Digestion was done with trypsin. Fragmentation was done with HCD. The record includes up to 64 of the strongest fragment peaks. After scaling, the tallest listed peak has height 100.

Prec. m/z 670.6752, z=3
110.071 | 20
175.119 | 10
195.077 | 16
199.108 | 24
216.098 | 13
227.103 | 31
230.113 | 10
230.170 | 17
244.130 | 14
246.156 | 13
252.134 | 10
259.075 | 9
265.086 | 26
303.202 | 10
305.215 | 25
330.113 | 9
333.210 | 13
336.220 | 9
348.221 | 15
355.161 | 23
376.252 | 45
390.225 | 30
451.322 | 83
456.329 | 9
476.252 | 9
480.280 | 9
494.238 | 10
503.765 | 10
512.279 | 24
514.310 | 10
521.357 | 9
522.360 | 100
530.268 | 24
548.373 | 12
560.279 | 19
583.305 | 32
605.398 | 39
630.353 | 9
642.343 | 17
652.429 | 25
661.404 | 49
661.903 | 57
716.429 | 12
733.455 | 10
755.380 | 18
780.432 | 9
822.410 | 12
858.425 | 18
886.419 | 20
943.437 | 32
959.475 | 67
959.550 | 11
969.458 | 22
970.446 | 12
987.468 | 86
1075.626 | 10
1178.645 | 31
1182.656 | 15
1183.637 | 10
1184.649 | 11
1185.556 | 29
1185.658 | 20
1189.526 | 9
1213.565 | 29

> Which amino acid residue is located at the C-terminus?
The residue is lysine (K).

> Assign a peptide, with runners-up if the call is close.
TNGTRPQMTPEQM(+15.99)AK(+304.21) - 98%

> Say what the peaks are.
216.098	b2
305.215	tag ion
355.161	int. PEQ
451.322	y1
480.280	y6-CH4SO(2+)
494.238	b9(2+)
503.765	y6-NH3(2+)
512.279	y6(2+)
522.360	y2
530.268	b5
605.398	y3-CH4SO
733.455	y4-CH4SO
755.380	b7
780.432	y4-NH3
858.425	a8
886.419	b8
959.475	a9
959.550	y6-CH4SO
969.458	b9-H2O
970.446	b9-NH3
987.468	b9
1213.565	b11

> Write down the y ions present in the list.
y1, y2 and y6.

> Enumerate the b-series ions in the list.
b2, b5, b7, b8, b9 and b11.

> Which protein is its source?
Unconventional myosin-VI (Myo6, V9GX76), residues 1046 to 1060.